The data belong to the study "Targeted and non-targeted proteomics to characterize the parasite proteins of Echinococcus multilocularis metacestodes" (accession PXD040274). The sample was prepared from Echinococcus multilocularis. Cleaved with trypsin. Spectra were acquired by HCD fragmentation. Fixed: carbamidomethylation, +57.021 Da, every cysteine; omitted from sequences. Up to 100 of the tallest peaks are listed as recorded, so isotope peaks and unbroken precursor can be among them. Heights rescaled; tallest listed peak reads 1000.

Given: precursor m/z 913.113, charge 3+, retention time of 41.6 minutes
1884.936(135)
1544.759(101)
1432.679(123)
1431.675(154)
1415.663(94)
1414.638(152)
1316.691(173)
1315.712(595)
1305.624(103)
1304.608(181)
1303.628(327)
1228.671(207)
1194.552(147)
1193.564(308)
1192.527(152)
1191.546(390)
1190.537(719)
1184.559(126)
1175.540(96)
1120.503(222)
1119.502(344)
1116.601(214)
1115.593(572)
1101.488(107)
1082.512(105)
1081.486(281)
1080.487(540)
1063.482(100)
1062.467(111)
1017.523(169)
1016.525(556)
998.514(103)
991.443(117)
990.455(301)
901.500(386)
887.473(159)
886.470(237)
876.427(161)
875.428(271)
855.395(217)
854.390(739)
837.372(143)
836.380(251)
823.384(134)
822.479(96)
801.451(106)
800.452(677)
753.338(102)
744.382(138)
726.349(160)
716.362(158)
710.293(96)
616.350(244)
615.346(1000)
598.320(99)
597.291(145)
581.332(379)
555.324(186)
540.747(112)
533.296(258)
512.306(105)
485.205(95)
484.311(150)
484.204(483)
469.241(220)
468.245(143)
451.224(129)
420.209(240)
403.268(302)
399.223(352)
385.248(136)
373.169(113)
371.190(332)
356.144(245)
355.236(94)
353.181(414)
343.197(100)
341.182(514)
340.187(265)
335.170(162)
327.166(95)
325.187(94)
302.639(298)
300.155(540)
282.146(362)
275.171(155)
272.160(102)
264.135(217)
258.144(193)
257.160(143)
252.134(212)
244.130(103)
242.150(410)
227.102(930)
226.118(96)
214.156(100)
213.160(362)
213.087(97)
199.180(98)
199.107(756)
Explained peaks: 275.171 y2+ +QK | 403.268 y3+ +K | 615.346 y5+ +PD | 744.382 y6+ +E | 875.428 y7+ +M | 990.455 y8+ +D | 1119.502 y9+ +E | 1190.537 y10+ +A | 1303.628 y11+ +I | 1431.675 y12+ +Q | 1544.759 y13+ +L | 199.107 b2+ +TP | 300.155 b3+ +T | 371.190 b4+ +A | 468.245 b5+ +P | 597.291 b6+ +E | 854.390 b8+ +EQ | 1080.487 b10+ +PE | 1193.564 b11+ +I | 257.160 y2-H2O+ | 258.144 y2-NH3+ | 598.320 y5-NH3+ | 1101.488 y9-H2O+ | 1414.638 y12-NH3+ | 282.146 b3-H2O+ | 353.181 b4-H2O+ | 836.380 b8-H2O+ | 837.372 b8-NH3+ | 1062.467 b10-H2O+ | 272.160 a3+ | 343.197 a4+ | 213.087 internal PD | 214.156 internal LQ-CO | 226.118 internal QP | 227.102 internal PE | 242.150 internal LQ | 244.130 internal DK | 340.187 internal PEI | 341.182 internal PDK | 355.236 internal ILQ | 356.144 internal PEE | 469.241 internal PDKQ | 484.204 internal PEEQ | 581.332 internal PEILQ | 485.205 internal PEEQ isotope | 616.350 y5+ isotope | 855.395 b8+ isotope | 876.427 y7+ isotope | 1081.486 b10+ isotope | 1120.503 y9+ isotope | 1191.546 y10+ isotope | 1432.679 y12+ isotope
Interpretation: TPTAPEEQPEILQIAEDMEPDKQK (98%)
Modified residues: none; Monoisotopic mass: 2736.3164 Da; Matched intensity: 61%; Cleavages seen: 18 of 23; Precursor neutral mass: 2736.317 Da; Order not shown by the fragments: T1-P2, E7-Q8, P9-E10, P20-D21, Q23-K24